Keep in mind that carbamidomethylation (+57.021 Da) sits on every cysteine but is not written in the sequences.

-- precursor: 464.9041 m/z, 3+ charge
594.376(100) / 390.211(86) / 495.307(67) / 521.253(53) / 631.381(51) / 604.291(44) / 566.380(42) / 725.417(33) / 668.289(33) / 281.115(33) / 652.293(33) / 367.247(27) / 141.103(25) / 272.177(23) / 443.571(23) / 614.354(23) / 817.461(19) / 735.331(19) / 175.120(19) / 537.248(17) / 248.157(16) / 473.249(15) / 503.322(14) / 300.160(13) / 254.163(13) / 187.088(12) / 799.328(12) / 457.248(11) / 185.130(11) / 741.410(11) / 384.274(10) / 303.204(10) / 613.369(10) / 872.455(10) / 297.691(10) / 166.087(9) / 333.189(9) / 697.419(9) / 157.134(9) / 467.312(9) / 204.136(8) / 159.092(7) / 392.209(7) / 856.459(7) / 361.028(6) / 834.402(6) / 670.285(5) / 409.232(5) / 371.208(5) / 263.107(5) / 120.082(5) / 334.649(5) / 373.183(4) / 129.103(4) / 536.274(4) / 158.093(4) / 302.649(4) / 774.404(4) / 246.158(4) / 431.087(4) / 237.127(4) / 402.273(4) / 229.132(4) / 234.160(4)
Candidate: RPIQVMM(+15.99)MGSAR, 40%; else RPIQVM(+15.99)MMGSAR, 30%; else RPIQVMMM(+15.99)GSAR, 25%
Protein: Cyclin-dependent kinase inhibitor 2A (CDKN2A, P42771) | Protein's organism: Homo sapiens | Precursor neutral mass: 1391.690 Da
Assignments (first sequence):
ion	m/z
b5	594.376
y4	390.211
b4	495.307
y5	521.253
y6-CH4SO	604.291
a5	566.380
b6	725.417
y6	668.289
b3	367.247
precursor-CH4SO+++	443.571
y7-CH4SO	735.331
y1	175.120
b4++	248.157
b2	254.163
y7	799.328
b7	872.455
b5++	297.691
y3	333.189
a6	697.419
a4	467.312
y8-CH4SO	834.402
y6++	334.649
y4-NH3	373.183
y1-NH3	158.093
y6-CH4SO++	302.649
y2	246.158
y2-NH3	229.132

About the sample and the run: The sample material stems from Homo sapiens. For digestion, trypsin was used. Fragmented by HCD.